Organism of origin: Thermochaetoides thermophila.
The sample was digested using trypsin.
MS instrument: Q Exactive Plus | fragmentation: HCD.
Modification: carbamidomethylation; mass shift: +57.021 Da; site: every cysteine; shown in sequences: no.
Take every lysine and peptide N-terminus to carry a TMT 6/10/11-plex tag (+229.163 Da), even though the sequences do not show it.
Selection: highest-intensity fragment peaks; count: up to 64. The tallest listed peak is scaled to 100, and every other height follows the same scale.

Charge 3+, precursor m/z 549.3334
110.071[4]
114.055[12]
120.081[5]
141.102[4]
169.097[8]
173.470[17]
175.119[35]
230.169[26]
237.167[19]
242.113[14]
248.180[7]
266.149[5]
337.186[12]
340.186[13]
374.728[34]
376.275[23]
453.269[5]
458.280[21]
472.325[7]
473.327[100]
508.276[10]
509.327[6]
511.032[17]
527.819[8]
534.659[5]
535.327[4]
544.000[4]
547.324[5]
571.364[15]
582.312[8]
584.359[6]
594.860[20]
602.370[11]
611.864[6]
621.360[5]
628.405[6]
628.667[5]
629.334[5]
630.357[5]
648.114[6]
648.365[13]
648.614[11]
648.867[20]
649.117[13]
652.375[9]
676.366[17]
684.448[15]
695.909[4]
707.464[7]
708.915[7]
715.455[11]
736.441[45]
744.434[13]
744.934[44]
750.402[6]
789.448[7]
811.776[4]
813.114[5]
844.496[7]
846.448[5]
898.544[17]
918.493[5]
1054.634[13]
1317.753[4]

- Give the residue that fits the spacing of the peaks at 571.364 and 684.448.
  The step is 113.084; leucine or isoleucine (L/I) has residue mass 113.084 and matches it.

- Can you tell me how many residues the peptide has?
  Residues: 10.

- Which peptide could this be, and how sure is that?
    IDLLVDKTDR	firm

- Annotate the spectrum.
  175.119 = y1, 374.728 = y4++, 594.860 = y8++, 652.375 = y9++, 458.280 = b2, 571.364 = b3, 684.448 = b4, 898.544 = b6, 628.405 = b7++, 736.441 = b9++, 846.448 = y5-NH3, 230.169 = whole tag

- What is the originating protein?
  Synaptobrevin homolog YKT6 (CTHT_0032860, G0S5G3, Chaetomium thermophilum), residues 184 to 193.

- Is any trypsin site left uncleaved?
  The chain stayed uncut after K7, which makes 1.

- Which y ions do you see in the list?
  y1, y4, y8 and y9.